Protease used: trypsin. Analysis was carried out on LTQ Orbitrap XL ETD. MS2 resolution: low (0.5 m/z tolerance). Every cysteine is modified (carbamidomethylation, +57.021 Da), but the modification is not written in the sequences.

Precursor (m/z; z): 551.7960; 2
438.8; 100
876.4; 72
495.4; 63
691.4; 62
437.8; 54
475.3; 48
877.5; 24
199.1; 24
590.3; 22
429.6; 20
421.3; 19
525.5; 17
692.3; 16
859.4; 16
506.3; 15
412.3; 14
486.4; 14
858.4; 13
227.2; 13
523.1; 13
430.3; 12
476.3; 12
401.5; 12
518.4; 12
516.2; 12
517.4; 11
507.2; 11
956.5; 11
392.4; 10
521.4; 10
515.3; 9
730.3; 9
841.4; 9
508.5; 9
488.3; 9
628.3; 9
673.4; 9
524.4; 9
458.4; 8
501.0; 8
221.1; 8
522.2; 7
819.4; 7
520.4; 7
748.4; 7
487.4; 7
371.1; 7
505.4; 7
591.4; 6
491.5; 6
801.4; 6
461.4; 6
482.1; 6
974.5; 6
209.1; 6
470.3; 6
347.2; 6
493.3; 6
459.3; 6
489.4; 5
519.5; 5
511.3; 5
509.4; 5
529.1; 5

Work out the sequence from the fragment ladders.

The 2+ precursor at m/z 551.7960 corresponds to a neutral mass of 1101.577 Da.

Beginning at water plus a proton (19.018), read the y ions from the C-terminus:
y(n) 475.3: +456.3 = a stretch that the mass alone does not identify
y(n) 590.3: +115.0 = D
y(n) 691.4: +101.1 = T
y(n) 819.4: +128.0 = K/Q
y(n) 876.4: +57.0 = G
Step from the final y ion to the whole peptide (MH+): 226.2 = a gap, perhaps E + P, or L/I + L/I

b series | from N-terminus | start H+ (1.007):
b2 227.2: +226.2 = a gap, perhaps E + P, or L/I + L/I
b4 412.3: +185.1 = a gap, perhaps A + N, or G + K/Q
b6 628.3: +216.0 = a gap, perhaps D + T, or E + S
b8 841.4: +213.1 = a gap, perhaps G + R, or N + V
b9 956.5: +115.1 = D
How far from the last b ion to MH+ minus water? 128.1 = K/Q

Sequence with mass gaps: [gap 226.2]G(K/Q)TD[gap 213.1]D(K/Q).

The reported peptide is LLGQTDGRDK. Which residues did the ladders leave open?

LL weighs 226.168, for the gap of 226.2.
GR weighs 213.123, for the gap of 213.1.
The whole peptide comes to 1101.578 Da, against 1101.577 measured.

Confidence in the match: 99%
Fragment assignments: y8++ = 438.8 | y8+ = 876.4 | y9++ = 495.4 | y6+ = 691.4 | y4+ = 475.3 | y8+ isotope = 877.5 | a2+ = 199.1 | y5+ = 590.3 | b8++ = 421.3 | y6+ isotope = 692.3 | y8-NH3+ = 859.4 | b4+ = 412.3 | y8-H2O+ = 858.4 | b2+ = 227.2 | y4+ isotope = 476.3 | b9+ = 956.5 | b8+ = 841.4 | b6+ = 628.3 | y6-H2O+ = 673.4 | y7+ = 819.4 | y5+ isotope = 591.4 | y7-H2O+ = 801.4 | b2-H2O+ = 209.1